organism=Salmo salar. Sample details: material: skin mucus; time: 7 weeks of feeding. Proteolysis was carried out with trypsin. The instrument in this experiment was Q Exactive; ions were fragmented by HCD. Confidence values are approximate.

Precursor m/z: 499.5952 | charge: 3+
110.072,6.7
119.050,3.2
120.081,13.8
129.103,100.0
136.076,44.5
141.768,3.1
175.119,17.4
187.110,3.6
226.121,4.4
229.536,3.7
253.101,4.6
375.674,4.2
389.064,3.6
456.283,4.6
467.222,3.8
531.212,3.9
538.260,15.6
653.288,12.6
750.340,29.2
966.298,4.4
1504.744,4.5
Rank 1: YKDVKLPDAYER (prob. 90%)
Modified residues: none
Explained intensity: 45%
Observed mass: 1495.764 Da
Order not shown by the fragments: Y1-L6, Y10-E11
Ion assignments:
136.08 imm Y
175.12 y1
375.67 y6²⁺
456.28 internal DVKL
467.22 y3
538.26 y4
653.29 y5
750.34 y6